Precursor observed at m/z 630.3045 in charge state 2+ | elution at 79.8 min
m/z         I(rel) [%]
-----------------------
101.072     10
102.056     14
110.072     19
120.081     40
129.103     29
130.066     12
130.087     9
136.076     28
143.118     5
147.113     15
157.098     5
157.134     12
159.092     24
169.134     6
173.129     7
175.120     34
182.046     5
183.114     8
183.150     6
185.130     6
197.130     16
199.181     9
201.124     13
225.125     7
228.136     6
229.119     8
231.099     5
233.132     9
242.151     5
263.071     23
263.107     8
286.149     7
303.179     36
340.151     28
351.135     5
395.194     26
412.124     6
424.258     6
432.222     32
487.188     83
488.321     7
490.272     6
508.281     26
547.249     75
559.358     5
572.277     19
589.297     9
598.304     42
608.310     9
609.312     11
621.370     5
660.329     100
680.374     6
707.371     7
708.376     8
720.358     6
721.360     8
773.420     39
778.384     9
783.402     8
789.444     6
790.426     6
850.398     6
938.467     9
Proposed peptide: [-17.0265]-QLDM[+15.9949]ILDEQR
Match confidence: high, 99%
Other possibilities: -
Calculated monoisotopic mass: 1258.5864 Da
Matched intensity: 53%
Bond coverage: 8 of 9
From protein: Protein ERGIC-53 (LMAN1, P49257)
Location: 351-360
Taxon: Homo sapiens
Precursor neutral mass: 1258.594 Da
Residues the ladder does not order: Q1-L2
Fragment assignments:
101.072 → immonium Q
102.056 → immonium E
175.120 → y1
197.130 → a2
201.124 → int. LD-CO
225.125 → b2
229.119 → int. LD
263.071 → int. DM[+15.9949]
286.149 → y2-NH3
303.179 → y2
340.151 → b3
432.222 → y3
487.188 → b4
547.249 → y4
598.304 → precursor-CH4SO++
660.329 → y5
773.420 → y6

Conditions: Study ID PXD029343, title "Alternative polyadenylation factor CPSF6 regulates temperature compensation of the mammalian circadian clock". Biological source: Homo sapiens. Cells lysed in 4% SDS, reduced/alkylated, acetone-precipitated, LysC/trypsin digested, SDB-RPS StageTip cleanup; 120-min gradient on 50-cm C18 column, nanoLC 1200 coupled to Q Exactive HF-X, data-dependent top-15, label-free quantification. The sample: strain: U-2 OS; material: cells. Digestion of the proteins employed trypsin. Method used for fragmentation: HCD.